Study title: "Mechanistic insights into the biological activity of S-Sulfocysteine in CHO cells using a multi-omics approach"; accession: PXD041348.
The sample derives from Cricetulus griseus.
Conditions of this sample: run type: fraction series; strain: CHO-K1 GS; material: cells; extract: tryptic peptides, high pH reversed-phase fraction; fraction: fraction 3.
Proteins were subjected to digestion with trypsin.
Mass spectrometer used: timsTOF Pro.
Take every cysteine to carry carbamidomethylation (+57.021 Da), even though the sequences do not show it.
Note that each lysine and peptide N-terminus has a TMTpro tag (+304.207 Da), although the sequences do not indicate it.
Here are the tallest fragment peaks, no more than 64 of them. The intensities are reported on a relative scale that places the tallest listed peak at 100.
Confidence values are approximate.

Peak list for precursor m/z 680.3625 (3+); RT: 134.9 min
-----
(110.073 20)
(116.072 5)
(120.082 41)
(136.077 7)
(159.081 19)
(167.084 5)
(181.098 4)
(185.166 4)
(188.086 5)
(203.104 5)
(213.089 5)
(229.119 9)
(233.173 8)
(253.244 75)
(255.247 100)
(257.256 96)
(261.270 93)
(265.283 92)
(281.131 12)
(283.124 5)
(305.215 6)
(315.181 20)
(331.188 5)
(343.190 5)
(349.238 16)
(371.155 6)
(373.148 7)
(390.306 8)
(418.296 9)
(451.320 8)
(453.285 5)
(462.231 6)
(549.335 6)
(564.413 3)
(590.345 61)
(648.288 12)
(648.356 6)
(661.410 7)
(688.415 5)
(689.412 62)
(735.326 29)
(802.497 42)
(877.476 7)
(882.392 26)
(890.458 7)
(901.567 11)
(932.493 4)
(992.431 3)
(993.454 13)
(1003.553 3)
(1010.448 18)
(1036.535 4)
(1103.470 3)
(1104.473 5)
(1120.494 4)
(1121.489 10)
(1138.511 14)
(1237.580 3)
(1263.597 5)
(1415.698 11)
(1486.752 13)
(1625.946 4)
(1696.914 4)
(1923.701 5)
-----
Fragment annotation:
120.082	imm(F)
181.098	y3++
305.215	whole tag
390.306	a1+
418.296	b1+
462.231	y4+
590.345	b3+
648.288	y6+
689.412	b4+
735.326	y7+
802.497	b5+
882.392	y8+
901.567	b6+
992.431	y9-H2O+
1010.448	y9+
1120.494	y10-H2O+
1121.489	y10-NH3+
1138.511	y10+
1237.580	y11+
Likeliest peptide: IGDVLVQQFSGETGER
Certainty: very strong
Other possibilities: none
Modified residues: only the fixed ones; Error: +0.0 ppm; Cleavages seen: 11 of 15